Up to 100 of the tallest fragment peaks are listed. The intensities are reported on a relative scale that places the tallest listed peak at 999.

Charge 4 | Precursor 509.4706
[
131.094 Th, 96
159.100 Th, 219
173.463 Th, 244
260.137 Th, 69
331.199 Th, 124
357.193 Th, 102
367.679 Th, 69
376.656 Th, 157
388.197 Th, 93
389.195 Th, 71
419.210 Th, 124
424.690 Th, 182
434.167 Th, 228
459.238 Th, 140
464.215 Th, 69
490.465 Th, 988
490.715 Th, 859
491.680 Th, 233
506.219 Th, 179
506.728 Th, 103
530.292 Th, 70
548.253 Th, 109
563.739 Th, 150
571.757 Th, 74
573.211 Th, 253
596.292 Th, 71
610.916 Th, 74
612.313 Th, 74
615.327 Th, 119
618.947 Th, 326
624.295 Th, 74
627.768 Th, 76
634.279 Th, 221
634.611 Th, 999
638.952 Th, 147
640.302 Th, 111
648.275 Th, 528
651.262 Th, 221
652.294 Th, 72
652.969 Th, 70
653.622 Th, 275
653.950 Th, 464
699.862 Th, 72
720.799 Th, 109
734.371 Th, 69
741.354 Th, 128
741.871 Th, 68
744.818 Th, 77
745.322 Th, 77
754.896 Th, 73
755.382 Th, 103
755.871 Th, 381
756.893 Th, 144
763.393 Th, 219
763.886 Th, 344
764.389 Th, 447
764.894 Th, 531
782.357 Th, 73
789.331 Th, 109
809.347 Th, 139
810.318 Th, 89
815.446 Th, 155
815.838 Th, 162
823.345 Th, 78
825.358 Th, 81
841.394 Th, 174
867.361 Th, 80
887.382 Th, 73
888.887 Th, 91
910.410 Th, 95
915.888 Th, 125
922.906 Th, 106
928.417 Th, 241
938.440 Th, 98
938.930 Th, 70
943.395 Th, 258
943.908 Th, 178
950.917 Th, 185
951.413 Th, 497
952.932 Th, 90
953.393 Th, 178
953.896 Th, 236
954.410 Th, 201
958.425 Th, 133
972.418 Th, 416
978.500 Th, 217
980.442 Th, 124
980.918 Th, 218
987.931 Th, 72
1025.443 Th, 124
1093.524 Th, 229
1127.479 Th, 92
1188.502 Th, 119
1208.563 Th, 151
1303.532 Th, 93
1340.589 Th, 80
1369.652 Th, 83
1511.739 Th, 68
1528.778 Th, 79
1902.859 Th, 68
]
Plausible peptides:
#1 QC[Carbamidomethyl]IEAYQDYDHHAQEK | high
Calculated monoisotopic mass: 2033.8538 Da
Explained intensity: 17%
Cleavages seen: 12 of 15
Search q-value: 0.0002
From protein: NALCN channel auxiliary factor 1 (Nalf1, Q8CCS2)
Taxon: Mus musculus
Measured neutral mass: 2033.853 Da
Order not shown by the fragments: Q1-I3, A5-Y6
What each peak is:
z1+: 131.094
z2+: 260.137
z3+: 388.197
c3+: 419.210
z7++: 424.690
z4+: 459.238
z8++: 506.219
c4+: 548.253
z9++: 563.739
z5+: 596.292
y5+: 612.313
z10++: 627.768
c11++: 720.799
z12++: 744.818
z12++ M+1: 745.322
c6+: 782.357
c12++: 789.331
z13++: 809.347
c14++: 888.887
c7+: 910.410
c15++: 953.393
c15++ M+1: 953.896
c8+: 1025.443
z9+H+: 1127.479
c9+: 1188.502
c10+: 1303.532

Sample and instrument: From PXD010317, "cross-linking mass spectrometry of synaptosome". Organism(s): Mus musculus. The sample: run type: fraction series; strain: C57BL/6; material: hippocampus; extract: synaptosome fraction; treatment: DSSO cross-linking; fraction: SCX fraction 18. Proteolysis: trypsin. The instrument was LTQ Orbitrap Elite, and the fragmentation method was ETD.